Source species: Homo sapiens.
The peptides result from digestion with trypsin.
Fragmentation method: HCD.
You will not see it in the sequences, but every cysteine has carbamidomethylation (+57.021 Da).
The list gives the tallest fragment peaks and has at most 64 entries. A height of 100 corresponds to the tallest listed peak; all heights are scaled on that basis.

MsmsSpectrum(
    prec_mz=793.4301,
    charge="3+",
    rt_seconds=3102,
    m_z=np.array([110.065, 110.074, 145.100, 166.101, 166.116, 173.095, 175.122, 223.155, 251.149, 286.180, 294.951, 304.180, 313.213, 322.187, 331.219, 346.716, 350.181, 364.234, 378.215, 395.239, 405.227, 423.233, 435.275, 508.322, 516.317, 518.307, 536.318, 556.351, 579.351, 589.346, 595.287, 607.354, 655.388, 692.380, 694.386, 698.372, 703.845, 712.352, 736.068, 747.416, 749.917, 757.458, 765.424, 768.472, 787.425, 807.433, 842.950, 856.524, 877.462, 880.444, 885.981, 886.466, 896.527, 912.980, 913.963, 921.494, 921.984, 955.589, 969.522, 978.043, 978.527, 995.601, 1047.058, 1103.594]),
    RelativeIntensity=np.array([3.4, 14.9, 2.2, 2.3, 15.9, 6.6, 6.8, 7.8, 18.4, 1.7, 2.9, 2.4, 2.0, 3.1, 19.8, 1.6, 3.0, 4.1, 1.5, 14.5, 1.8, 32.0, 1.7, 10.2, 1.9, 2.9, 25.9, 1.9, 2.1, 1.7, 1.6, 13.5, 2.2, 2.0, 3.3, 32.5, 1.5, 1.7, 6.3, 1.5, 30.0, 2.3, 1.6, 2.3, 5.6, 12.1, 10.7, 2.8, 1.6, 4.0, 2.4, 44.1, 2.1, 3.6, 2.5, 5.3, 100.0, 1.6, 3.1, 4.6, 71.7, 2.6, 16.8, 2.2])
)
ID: TALHLASAN[Deamidated]GNSEVVQLLLDRR (almost certain)
Chemical formula: C101H172N32O34; Monoisotopic mass: 2377.2714 Da; Stretches of unproven order: T1-A2, G10-E13, V14-D20
Labelled peaks:
921.984  y17++
978.527  y18++
886.466  y16++
698.372  y19+++
423.233  b4+
749.917  y13++
536.318  b5+
331.219  y2+
251.149  LH internal
1047.058  y19++
166.116  y2++
110.074  imm(H)
395.239  a4+
607.354  b6+
807.433  y14++
842.950  y15++
508.322  a5+
223.155  LH-CO internal
175.122  y1+
173.095  b2+
736.068  y20+++
787.425  prec-H2O+++
364.234  LHL internal
880.444  b9+
912.980  y17-H2O++
694.386  b7+
322.187  ALH internal
969.522  y18-H2O++
518.307  b5-H2O+
995.601  y8-NH3+
304.180  b6++
768.472  y6-NH3+
1103.594  y20++
655.388  y5-NH3+
145.100  a2+
896.527  y7-NH3+
556.351  y9++
405.227  b4-H2O+
589.346  b6-H2O+
286.180  b3+
877.462  y16-H2O++
765.424  b8+
747.416  b8-H2O+